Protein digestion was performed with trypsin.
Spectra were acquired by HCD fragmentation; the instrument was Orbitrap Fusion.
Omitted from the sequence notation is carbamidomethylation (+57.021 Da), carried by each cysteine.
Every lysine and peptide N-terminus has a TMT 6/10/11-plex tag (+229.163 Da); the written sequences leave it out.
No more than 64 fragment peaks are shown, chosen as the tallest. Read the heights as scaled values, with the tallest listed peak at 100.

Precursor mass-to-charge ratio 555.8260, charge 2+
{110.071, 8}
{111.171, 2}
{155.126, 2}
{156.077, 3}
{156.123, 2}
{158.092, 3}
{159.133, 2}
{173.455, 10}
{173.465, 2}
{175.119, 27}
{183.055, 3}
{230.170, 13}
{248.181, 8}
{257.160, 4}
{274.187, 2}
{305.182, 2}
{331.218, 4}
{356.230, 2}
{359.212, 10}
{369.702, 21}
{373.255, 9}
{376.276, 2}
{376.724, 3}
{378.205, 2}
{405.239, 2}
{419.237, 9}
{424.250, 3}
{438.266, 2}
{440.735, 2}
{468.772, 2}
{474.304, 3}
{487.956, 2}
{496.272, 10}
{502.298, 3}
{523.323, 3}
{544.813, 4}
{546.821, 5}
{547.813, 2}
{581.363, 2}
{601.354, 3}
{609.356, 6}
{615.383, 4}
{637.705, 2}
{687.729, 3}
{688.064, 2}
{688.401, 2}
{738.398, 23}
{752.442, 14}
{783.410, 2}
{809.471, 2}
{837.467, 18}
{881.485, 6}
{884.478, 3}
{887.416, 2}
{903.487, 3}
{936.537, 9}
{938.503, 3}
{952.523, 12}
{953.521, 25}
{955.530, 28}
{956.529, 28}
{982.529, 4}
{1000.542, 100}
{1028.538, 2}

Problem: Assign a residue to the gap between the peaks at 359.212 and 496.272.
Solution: The step is 137.060; histidine (H) has residue mass 137.059 and matches it.

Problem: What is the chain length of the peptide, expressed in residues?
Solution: 7 residues long.

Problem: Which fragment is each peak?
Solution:
175.119 → y1
738.398 → b4
369.702 → b4^2
837.467 → b5
752.442 → y6
230.170 → whole tag
496.272 → b2
359.212 → b1
936.537 → b6
419.237 → b5^2
373.255 → y3
110.071 → immonium H
609.356 → b3
546.821 → prec-18^2
615.383 → y5
257.160 → y2-17
331.218 → a1
158.092 → y1-17
502.298 → y4
376.724 → y6^2
274.187 → y2
468.772 → b6^2
809.471 → a5
581.363 → a3
356.230 → y3-17

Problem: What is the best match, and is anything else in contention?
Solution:
1. EHIEVVR | very strong, 99%